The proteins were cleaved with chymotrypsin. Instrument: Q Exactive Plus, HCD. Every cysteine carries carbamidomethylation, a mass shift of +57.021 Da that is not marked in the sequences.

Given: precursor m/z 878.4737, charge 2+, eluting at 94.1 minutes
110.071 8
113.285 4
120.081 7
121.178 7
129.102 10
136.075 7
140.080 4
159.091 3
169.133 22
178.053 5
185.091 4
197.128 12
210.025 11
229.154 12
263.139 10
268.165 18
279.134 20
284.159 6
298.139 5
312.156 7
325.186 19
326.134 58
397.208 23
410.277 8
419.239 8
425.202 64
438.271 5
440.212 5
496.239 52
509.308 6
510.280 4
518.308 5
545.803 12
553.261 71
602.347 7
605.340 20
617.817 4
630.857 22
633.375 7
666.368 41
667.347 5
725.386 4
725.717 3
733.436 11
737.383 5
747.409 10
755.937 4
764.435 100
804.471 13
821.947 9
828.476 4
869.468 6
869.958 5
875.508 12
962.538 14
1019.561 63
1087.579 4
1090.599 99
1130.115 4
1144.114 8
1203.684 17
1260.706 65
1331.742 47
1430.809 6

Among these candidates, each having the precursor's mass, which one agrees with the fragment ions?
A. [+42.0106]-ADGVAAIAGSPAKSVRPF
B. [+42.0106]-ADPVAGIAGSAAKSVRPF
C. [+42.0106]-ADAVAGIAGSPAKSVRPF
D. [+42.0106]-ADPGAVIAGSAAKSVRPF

Option B, [+42.0106]-ADPVAGIAGSAAKSVRPF. Totals of matched b and y ions: 9 for A, 27 for B, 9 for C and 21 for D.

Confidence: 0.99
Assigned peaks: 120.081 (immonium F), 169.133 (internal PV-CO), 197.128 (internal PV), 263.139 (y2), 268.165 (internal PVA), 298.139 (a3), 312.156 (internal DPV), 325.186 (internal PVAG), 326.134 (b3), 397.208 (a4), 419.239 (y3), 425.202 (b4), 438.271 (internal PVAGI), 496.239 (b5), 509.308 (internal PVAGIA), 510.280 (y10^2), 518.308 (y4), 545.803 (y11^2), 553.261 (b6), 602.347 (y12^2), 605.340 (y5), 630.857 (y13^2), 666.368 (y14^2), 733.436 (y6), 737.383 (b8), 747.409 (b16^2), 764.435 (y16^2), 804.471 (y7), 821.947 (y17^2), 869.468 (precursor-H2O^2), 869.958 (precursor-NH3^2), 875.508 (y8), 962.538 (y9), 1019.561 (y10), 1090.599 (y11), 1203.684 (y12), 1260.706 (y13), 1331.742 (y14), 1430.809 (y15)